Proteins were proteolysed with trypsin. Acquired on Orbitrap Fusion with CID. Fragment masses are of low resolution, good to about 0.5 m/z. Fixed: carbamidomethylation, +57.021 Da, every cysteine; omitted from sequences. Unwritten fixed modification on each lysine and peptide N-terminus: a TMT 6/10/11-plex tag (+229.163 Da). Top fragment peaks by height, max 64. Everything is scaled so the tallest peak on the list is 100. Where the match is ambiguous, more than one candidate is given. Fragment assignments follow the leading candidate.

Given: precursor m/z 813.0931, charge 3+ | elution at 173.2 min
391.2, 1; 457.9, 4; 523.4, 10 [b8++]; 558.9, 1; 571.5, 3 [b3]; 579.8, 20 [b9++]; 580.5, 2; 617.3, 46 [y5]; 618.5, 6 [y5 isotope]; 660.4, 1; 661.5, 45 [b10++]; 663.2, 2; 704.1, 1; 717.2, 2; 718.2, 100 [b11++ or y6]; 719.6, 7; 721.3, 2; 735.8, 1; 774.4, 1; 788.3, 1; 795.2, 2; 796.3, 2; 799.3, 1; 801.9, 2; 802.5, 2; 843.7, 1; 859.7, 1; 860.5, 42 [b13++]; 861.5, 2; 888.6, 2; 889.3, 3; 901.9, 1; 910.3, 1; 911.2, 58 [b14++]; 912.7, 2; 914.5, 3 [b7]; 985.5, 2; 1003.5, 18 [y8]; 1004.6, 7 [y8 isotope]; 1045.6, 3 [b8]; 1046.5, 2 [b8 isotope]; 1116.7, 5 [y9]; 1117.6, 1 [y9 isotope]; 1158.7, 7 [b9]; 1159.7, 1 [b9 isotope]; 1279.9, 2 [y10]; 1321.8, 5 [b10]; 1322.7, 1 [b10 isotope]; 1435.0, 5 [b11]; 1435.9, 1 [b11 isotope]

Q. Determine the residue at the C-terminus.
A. R = arginine.

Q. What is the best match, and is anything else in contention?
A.
  DILSNAAMLYIWVTPEESR | 0.99

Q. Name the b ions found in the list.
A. b3, b7, b8, b9, b10, b11, b13 and b14.

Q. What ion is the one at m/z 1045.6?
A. What appears at m/z 1045.6 is b8, namely the first 8 residues (DILSNAAM), charge 1+.

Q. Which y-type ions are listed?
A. y5, y8, y9 and y10.

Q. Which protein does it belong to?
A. Uncharacterized protein (PAPYR_6440, A0ABQ8UF94), residues 203 to 221.